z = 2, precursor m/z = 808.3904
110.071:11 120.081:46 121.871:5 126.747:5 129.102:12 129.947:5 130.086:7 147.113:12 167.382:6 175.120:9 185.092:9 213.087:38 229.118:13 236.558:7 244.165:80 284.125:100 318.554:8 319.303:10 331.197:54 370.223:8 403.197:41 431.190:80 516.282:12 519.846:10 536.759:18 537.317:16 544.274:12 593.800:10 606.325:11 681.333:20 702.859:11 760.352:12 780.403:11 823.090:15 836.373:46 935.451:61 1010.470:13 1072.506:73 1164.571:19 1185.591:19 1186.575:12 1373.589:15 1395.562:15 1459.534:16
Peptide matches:
- PDAFIHVDDFQSPK | near certain, 99%
Modified residues: none | Theoretical neutral mass: 1614.7678 Da | Precursor mass error: -1.0 ppm | Matched intensity: 78% | Bond coverage: 10 of 13 | Order taken from the database: P1-D2, F10-Q11
Peak assignments:
mz,ion
110.071,H immonium
120.081,F immonium
129.102,y1-H2O+
130.086,y1-NH3+
147.113,y1+
185.092,a2+
213.087,b2+
244.165,y2+
284.125,b3+
331.197,y3+
403.197,a4+
431.190,b4+
516.282,a5+
536.759,y9++
544.274,b5+
606.325,y5+
681.333,b6+
780.403,b7+
836.373,y7+
935.451,y8+
1010.470,b9+
1072.506,y9+
1185.591,y10+

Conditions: The origin of the sample is Homo sapiens. Fragmentation method: HCD.